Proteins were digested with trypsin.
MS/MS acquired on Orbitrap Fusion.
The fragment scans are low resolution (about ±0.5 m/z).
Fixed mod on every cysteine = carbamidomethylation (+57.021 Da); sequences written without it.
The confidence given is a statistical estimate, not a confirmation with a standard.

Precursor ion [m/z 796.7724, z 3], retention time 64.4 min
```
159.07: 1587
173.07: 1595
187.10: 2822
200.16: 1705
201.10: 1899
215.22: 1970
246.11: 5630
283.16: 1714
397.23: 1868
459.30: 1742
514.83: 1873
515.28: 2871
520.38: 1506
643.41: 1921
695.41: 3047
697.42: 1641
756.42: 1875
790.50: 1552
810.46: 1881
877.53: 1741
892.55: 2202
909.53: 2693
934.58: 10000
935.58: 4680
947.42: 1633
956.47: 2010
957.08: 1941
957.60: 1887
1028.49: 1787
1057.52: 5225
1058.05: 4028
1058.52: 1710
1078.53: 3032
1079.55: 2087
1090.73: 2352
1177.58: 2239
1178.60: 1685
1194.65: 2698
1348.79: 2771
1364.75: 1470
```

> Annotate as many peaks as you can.
187.10 = a2; 200.16 = y2-H2O; 201.10 = y2-NH3; 215.22 = b2; 459.30 = y4; 643.41 = y6; 697.42 = b7; 756.42 = b17++; 790.50 = y7; 810.46 = b8; 877.53 = y8; 892.55 = b9-NH3; 909.53 = b9; 934.58 = y9; 935.58 = y9 M+1; 956.47 = b21-H2O++; 1078.53 = y23-H2O++; 1090.73 = y11; 1177.58 = y12; 1178.60 = y12 M+1; 1194.65 = b13-NH3; 1348.79 = y15

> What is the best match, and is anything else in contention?
ITPGQTVLVMGGGSGVGSFAIQIAK
Certainty: 99%

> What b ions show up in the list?
b2, b7, b8, b9 and b17.